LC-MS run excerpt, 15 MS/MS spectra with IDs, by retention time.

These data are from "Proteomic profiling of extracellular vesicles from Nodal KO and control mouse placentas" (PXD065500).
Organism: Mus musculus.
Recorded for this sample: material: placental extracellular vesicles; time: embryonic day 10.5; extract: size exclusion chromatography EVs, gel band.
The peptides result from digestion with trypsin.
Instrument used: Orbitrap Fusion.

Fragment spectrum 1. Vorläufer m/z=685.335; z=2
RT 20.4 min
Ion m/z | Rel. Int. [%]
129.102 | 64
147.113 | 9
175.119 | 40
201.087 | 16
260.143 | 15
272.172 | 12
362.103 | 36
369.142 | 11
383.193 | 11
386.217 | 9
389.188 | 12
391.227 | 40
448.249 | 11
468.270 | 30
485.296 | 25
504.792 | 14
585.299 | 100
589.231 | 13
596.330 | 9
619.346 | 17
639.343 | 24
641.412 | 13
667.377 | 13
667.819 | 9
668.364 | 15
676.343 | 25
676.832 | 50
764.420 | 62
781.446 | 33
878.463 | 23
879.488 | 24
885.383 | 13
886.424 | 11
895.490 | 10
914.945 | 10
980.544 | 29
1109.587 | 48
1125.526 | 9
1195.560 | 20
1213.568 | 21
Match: AEC[+58.0055]LNPAQPGRR 90%
Taxon: Mus musculus
Annotated peaks: y1 at 175.119; b2 at 201.087; b3 at 362.103; y7^2 at 391.227; y8^2 at 448.249; y4-NH3 at 468.270; y4 at 485.296; y9^2 at 504.792; y10^2 at 585.299; b5 at 589.231; y5-NH3 at 596.330; precursor-NH3^2 at 676.832; y7-NH3 at 764.420; y7 at 781.446; y8-NH3 at 878.463; b8 at 885.383; y8 at 895.490; b11 at 1195.560
Probably co-isolated: MKETAEAYLGKK/2 at m/z 684.86, with y1 at 147.113; b2 at 260.143; b3 at 389.188; y8 at 879.488; y9 at 980.544; y10 at 1109.587

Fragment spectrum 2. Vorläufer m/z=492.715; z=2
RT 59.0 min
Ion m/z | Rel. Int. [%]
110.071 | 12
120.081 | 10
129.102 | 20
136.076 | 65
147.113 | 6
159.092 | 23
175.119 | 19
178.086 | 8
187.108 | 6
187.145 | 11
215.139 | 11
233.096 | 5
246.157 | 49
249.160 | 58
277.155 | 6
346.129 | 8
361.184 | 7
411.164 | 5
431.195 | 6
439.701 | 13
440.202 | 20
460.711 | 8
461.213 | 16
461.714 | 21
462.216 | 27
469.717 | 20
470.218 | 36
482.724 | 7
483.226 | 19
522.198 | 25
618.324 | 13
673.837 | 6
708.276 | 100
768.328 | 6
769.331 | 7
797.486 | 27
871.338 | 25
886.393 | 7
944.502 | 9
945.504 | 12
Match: LYWC[+58.0055]DAR 90%
Annotated peaks: immonium Y at 136.076; immonium W at 159.092; y1 at 175.119; y2 at 246.157; a2 at 249.160; b2 at 277.155; y5-NH3^2 at 346.129; y3 at 361.184; y4 at 522.198; y5 at 708.276; y6 at 871.338

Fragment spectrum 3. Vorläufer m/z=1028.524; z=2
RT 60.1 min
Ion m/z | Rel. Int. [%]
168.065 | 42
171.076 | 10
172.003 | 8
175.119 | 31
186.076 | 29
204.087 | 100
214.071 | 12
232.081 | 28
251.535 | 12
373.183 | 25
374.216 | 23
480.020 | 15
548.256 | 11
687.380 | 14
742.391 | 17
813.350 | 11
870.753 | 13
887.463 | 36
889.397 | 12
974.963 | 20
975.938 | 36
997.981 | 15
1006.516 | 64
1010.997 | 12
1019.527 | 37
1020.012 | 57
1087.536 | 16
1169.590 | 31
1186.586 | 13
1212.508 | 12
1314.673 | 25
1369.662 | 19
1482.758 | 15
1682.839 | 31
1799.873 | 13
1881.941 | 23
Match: TRDLGAQGAVAEAELAEAQR 90%
Calculated mass: 2055.0345 Da | Share of listed intensity explained: 46% | Order not shown by the fragments: T1-D3, L4-Q7, G8-A9, A11-E12, A13-E14, A16-E17, A18-Q19
Annotated peaks: y1 at 175.119; b3 at 373.183; y3 at 374.216; y6 at 687.380; b7 at 742.391; y8 at 887.463; precursor-H2O^2 at 1019.527; precursor-NH3^2 at 1020.012; y10 at 1087.536; b12 at 1169.590; y11 at 1186.586; y13 at 1314.673; b14 at 1369.662; b15 at 1482.758; b17 at 1682.839; b19 at 1881.941

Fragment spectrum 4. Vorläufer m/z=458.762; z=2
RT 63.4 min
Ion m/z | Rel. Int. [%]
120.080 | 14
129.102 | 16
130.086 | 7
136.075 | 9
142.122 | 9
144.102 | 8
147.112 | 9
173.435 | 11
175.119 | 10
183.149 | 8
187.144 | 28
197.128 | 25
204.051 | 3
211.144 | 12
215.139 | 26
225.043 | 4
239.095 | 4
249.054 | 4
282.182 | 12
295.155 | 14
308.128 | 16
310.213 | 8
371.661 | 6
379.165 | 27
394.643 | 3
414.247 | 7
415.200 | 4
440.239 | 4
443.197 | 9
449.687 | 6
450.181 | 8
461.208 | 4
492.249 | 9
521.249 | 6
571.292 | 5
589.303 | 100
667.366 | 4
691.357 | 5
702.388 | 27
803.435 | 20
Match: ITIPLAC[+58.0055]K 90%
Taxon: Mus musculus
Annotated peaks: y1-H2O at 129.102; y1-NH3 at 130.086; y1 at 147.112; internal IP-CO at 183.149; a2 at 187.144; b2-H2O at 197.128; internal IP at 211.144; b2 at 215.139; internal PLA at 282.182; y5^2 at 295.155; y2 at 308.128; b3-H2O at 310.213; y3 at 379.165; internal PLAC[+58.0055] at 443.197; y4 at 492.249; y5 at 589.303; y6 at 702.388; y7 at 803.435

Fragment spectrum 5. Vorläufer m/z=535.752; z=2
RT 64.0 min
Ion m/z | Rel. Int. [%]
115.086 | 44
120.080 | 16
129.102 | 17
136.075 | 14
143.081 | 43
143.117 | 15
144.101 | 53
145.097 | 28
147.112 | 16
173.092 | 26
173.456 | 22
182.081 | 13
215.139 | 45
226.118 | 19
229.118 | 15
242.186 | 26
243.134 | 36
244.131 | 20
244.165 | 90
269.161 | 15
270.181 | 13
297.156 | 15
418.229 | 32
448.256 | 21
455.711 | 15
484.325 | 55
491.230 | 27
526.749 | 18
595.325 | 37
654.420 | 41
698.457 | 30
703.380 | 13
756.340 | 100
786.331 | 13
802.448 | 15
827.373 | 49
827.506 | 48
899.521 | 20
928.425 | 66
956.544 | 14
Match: AATAC[+58.0055]FGFPK 90%
Taxon: Mus musculus
Annotated peaks: a2 at 115.086; immonium F at 120.080; y1-H2O at 129.102; b2 at 143.081; internal AT-CO at 145.097; y1 at 147.112; internal AT at 173.092; b3-H2O at 226.118; b3 at 244.131; y2 at 244.165; b4-H2O at 297.156; y4 at 448.256; y8-H2O^2 at 455.711; y9-H2O^2 at 491.230; precursor-H2O^2 at 526.749; y5 at 595.325; y6 at 756.340; y7 at 827.373; y8 at 928.425

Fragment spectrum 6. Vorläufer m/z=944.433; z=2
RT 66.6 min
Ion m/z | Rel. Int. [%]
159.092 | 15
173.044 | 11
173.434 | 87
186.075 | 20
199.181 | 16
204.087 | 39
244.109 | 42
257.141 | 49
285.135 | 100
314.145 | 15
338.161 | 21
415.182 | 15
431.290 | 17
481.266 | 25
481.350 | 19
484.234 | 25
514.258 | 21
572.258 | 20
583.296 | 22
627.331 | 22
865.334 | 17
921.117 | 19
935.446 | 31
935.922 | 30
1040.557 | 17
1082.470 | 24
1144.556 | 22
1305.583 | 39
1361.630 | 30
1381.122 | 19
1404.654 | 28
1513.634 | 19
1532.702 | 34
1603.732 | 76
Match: HFAGAVC[+58.0055]YETTQFVEK 90%
Taxon: Mus musculus
Annotated peaks: a2 at 257.141; b2 at 285.135; b3-H2O at 338.161; b5 at 484.234; b6 at 583.296; precursor-H2O^2 at 935.446; precursor-NH3^2 at 935.922; y9 at 1144.556; y10 at 1305.583; y11 at 1404.654; b13 at 1513.634; y13 at 1532.702; y14 at 1603.732

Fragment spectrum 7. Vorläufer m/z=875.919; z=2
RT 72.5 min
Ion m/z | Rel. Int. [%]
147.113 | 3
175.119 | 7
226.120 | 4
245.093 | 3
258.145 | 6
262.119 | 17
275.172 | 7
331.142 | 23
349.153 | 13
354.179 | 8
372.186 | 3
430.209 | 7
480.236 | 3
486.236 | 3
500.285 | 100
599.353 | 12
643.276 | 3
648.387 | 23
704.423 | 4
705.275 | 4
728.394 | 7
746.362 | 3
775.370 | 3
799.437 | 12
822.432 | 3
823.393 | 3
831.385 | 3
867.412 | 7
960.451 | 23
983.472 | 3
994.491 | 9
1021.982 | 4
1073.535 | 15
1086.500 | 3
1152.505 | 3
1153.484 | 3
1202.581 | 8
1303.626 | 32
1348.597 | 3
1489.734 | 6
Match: FNSVTELC[+58.0055]AEVPQQK 90%
Taxon: Mus musculus
Annotated peaks: y1 at 147.113; internal PQ at 226.120; b2-NH3 at 245.093; y2-NH3 at 258.145; b2 at 262.119; y2 at 275.172; b3-H2O at 331.142; b3 at 349.153; internal PQQ at 354.179; b4-H2O at 430.209; y4 at 500.285; y5 at 599.353; y6 at 728.394; y7 at 799.437; precursor-NH3^2 at 867.412; y8 at 960.451; y9 at 1073.535; b10 at 1152.505; y10 at 1202.581; y11 at 1303.626; b12 at 1348.597; y13 at 1489.734

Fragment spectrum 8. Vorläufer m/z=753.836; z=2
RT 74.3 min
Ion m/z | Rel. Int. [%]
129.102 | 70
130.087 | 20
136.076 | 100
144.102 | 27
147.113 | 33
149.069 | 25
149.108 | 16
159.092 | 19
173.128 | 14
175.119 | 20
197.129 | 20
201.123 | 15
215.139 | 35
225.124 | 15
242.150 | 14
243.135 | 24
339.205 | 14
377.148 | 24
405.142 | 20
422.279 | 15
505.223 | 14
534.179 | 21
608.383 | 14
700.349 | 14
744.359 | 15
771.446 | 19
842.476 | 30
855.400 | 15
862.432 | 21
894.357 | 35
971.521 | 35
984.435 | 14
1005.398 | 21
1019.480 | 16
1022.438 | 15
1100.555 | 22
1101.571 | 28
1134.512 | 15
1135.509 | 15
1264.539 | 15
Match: ELELQC[+58.0055]LDGDDAK 90%
Taxon: Mus musculus
Annotated peaks: y1-H2O at 129.102; y1-NH3 at 130.087; y1 at 147.113; y2-NH3 at 201.123; a2 at 215.139; b2-H2O at 225.124; b2 at 243.135; y5 at 505.223; y8 at 894.357; b8-H2O at 984.435; y9-NH3 at 1005.398; y9 at 1022.438; y10 at 1135.509; y11 at 1264.539

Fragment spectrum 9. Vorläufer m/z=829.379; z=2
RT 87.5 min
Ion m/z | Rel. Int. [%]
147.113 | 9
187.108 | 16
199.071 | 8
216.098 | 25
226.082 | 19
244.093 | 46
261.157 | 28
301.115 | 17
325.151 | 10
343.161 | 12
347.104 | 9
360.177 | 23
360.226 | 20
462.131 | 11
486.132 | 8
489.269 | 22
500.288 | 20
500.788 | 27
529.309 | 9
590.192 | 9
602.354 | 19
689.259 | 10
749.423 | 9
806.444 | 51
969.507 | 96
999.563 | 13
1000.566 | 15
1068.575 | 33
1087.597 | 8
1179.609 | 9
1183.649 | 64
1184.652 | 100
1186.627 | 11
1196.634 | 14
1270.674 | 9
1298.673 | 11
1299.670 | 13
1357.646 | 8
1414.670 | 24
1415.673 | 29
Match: NEGC[+58.0055]QVYGFLEVNK 90%
Taxon: Mus musculus
Annotated peaks: y1 at 147.113; a2 at 216.098; b2-H2O at 226.082; b2 at 244.093; y2 at 261.157; b3 at 301.115; internal EVN-H2O at 325.151; internal EVN at 343.161; internal GC[+58.0055]Q at 347.104; y3 at 360.226; b4 at 462.131; y4 at 489.269; b5 at 590.192; y5 at 602.354; b6 at 689.259; y6 at 749.423; y7 at 806.444; y8 at 969.507; y9 at 1068.575; y10-NH3 at 1179.609; y10 at 1196.634; y11 at 1357.646; y12 at 1414.670; y12 iso1 at 1415.673

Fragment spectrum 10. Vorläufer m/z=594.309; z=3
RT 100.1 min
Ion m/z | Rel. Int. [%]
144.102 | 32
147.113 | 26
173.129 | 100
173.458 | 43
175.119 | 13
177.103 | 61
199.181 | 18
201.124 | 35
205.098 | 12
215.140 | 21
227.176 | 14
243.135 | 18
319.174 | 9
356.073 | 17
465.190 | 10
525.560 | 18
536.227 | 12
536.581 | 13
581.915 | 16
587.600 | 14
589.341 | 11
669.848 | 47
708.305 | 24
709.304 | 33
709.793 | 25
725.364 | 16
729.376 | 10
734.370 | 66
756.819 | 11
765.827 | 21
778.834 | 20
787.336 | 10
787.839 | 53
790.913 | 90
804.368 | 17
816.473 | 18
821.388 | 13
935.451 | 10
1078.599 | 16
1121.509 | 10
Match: SIIEC[+58.0055]VDDFRVVSLK 90%
Taxon: Mus musculus
Annotated peaks: y1 at 147.113; a2 at 173.129; internal II-CO at 199.181; b2 at 201.124; y4-NH3^2 at 215.140; internal II at 227.176; internal IE at 243.135; y10^2 at 589.341; y11^2 at 669.848; y12-H2O^2 at 725.364; y12^2 at 734.370; y13^2 at 790.913; y9 at 1078.599

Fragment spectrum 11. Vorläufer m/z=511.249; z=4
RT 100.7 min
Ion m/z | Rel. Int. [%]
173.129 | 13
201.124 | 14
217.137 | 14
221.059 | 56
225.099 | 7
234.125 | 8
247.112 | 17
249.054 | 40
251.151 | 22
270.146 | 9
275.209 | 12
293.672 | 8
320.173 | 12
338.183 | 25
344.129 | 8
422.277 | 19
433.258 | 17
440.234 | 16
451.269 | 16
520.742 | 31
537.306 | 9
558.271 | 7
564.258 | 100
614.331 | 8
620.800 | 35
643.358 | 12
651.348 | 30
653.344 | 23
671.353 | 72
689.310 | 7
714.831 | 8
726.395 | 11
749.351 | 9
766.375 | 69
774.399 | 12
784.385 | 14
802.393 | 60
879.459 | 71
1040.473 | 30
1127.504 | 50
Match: IHSLYGMISC[+58.0055]LDNDFKK 90%
Annotated peaks: internal SL-CO at 173.129; internal SL at 201.124; internal SC[+58.0055]-CO at 221.059; internal HS at 225.099; internal SC[+58.0055] at 249.054; b2 at 251.151; y2 at 275.209; b3-H2O at 320.173; b3 at 338.183; y3 at 422.277; b4-H2O at 433.258; y7^2 at 440.234; b4 at 451.269; y8^2 at 520.742; y4 at 537.306; y9^2 at 564.258; b5 at 614.331; y10^2 at 620.800; a6 at 643.358; y5 at 651.348; b6-H2O at 653.344; b6 at 671.353; y12^2 at 714.831; y6-NH3 at 749.351; y6 at 766.375; a7 at 774.399; b7-H2O at 784.385; b7 at 802.393; y7 at 879.459; y8 at 1040.473; y9 at 1127.504

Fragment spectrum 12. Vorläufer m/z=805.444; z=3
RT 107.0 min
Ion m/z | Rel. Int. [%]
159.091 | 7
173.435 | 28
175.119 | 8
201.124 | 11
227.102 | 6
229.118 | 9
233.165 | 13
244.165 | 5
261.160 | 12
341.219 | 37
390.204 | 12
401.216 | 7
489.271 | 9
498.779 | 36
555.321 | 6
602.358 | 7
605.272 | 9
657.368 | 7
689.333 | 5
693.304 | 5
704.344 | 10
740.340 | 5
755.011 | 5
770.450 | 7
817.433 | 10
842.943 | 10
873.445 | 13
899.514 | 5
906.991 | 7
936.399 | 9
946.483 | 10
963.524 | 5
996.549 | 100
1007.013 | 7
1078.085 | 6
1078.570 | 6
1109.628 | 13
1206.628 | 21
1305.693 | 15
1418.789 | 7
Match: FLEVIKPFC[+58.0055]AVLPEIQKPER 90%
Taxon: Mus musculus
Annotated peaks: y1 at 175.119; internal EV-CO at 201.124; internal PE at 227.102; internal EV at 229.118; a2 at 233.165; b2 at 261.160; b3 at 390.204; y3 at 401.216; b4 at 489.271; y8^2 at 498.779; y9^2 at 555.321; b5 at 602.358; y5 at 657.368; internal PFC[+58.0055]AVL at 689.333; y6 at 770.450; y14^2 at 842.943; y15^2 at 906.991; y16^2 at 963.524; y8 at 996.549; y9 at 1109.628; b10 at 1206.628; b11 at 1305.693; b12 at 1418.789

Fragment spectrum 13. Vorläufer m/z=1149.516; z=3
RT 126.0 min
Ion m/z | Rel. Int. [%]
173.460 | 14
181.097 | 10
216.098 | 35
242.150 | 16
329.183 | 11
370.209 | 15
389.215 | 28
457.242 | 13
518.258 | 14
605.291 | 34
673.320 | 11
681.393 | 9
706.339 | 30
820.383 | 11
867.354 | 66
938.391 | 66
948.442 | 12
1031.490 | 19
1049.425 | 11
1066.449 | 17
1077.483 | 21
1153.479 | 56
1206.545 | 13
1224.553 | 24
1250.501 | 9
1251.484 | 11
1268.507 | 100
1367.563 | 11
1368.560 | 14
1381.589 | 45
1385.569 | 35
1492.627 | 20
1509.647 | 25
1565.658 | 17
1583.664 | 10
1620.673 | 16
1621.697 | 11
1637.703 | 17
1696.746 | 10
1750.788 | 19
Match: SQIGASEFQEFC[+58.0055]PTILQQLDSQAC[+58.0055]TSENQK 90%
Taxon: Mus musculus
Annotated peaks: b2 at 216.098; internal QI at 242.150; b3 at 329.183; internal LQQ at 370.209; y3 at 389.215; b5 at 457.242; y4 at 518.258; y5 at 605.291; b7 at 673.320; internal PTILQQ at 681.393; y6 at 706.339; b8 at 820.383; y7 at 867.354; y8 at 938.391; b9 at 948.442; y18^2 at 1031.490; y9-NH3 at 1049.425; y9 at 1066.449; b10 at 1077.483; y10 at 1153.479; b11-H2O at 1206.545; b11 at 1224.553; y11-H2O at 1250.501; y11-NH3 at 1251.484; y11 at 1268.507; b12-H2O at 1367.563; b12-H2O iso1 at 1368.560; y12 at 1381.589; b12 at 1385.569; y13-NH3 at 1492.627; y13 at 1509.647; b14-H2O at 1565.658; b14 at 1583.664; y14-NH3 at 1620.673; y14-NH3 iso1 at 1621.697; y14 at 1637.703; b15 at 1696.746; y15 at 1750.788

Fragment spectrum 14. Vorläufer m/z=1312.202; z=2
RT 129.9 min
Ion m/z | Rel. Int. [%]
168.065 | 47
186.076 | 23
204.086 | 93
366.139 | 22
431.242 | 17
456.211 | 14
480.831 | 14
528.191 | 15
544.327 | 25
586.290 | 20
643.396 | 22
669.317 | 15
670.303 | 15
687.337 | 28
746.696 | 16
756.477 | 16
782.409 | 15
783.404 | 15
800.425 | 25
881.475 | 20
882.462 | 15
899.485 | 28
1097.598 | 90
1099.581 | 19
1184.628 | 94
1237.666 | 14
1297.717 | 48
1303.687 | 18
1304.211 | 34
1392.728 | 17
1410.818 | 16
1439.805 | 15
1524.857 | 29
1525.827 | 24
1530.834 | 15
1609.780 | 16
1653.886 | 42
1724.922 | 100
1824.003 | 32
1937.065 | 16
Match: LTGSDVNLVAENLLSPEDIVLFHK 99%
Calculated mass: 2622.3905 Da | Share of listed intensity explained: 68% | Taxon: Mus musculus | Order not shown by the fragments: L1-N7, P16-D18, F22-K24
Annotated peaks: y3 at 431.242; b5-H2O at 456.211; y4 at 544.327; y5 at 643.396; b7-H2O at 669.317; b7-NH3 at 670.303; b7 at 687.337; y6 at 756.477; b8-H2O at 782.409; b8-NH3 at 783.404; b8 at 800.425; b9-H2O at 881.475; b9-NH3 at 882.462; b9 at 899.485; y9 at 1097.598; b11 at 1099.581; y10 at 1184.628; y11 at 1297.717; precursor-NH3^2 at 1303.687; y12 at 1410.818; b14 at 1439.805; y13 at 1524.857; y14 at 1653.886; y15 at 1724.922; y16 at 1824.003; y17 at 1937.065

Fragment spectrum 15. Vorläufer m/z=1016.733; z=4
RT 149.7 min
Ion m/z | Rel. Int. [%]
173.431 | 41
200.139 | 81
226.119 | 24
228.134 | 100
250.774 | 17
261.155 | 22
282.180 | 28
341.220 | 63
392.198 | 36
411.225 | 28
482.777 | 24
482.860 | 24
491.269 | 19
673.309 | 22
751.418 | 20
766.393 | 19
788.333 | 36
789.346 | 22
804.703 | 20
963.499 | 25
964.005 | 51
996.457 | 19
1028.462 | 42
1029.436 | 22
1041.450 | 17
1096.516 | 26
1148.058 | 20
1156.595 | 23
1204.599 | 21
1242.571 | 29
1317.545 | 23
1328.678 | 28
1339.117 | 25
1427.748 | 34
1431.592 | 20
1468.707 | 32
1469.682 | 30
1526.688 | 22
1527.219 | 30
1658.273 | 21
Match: NILPALEMMDPYEQNLVQAHNVILC[+58.0055]QTC[+58.0055]QFVMNK 90%
Taxon: Mus musculus
Annotated peaks: a2 at 200.139; b2 at 228.134; y2 at 261.155; internal LPA at 282.180; b3 at 341.220; y3 at 392.198; internal PALE at 411.225; y4 at 491.269; internal PALEMM at 673.309; b7 at 751.418; y6 at 766.393; y8 at 1028.462; y18^2 at 1096.516; y10 at 1317.545; y24^2 at 1468.707; y12-NH3 at 1526.688